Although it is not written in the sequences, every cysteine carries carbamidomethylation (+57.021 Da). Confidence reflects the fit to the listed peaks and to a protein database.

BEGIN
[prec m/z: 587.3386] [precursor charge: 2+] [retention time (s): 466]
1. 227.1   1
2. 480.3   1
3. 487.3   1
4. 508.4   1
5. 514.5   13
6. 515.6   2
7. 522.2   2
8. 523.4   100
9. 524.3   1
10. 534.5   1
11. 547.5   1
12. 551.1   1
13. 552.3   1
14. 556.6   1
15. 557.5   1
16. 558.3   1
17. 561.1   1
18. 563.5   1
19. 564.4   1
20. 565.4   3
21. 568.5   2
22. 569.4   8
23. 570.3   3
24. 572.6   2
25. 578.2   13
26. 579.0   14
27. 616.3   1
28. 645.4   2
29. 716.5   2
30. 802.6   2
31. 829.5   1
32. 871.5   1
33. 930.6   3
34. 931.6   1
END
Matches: {"SRTIASPSARK": "99%"}
Mods: none; Elemental formula: C48H88N18O16; Calculated mass: 1172.6626 Da; Intensity explained: 17%; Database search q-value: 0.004; From protein: Dihydrolipoyllysine-residue succinyltransferase component of 2-oxoglutarate dehydrogenase complex (odhB, P16263); Residues: 120-130; Protein's organism: Bacillus subtilis
Labelled peaks:
b10^2: 514.5
precursor-18^2: 578.2
y7: 716.5
y9: 930.6
y9 M+1: 931.6

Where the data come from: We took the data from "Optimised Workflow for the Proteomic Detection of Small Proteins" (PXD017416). organism=Bacillus subtilis subsp. subtilis str. 168. Experimental condition: strain: 168 trp+; material: cells (intracellular proteins); extract: Lys-C digest; method: LTQ Orbitrap Elite, CID. Precursors were fragmented using CID. Fragment tolerance: 0.5 m/z.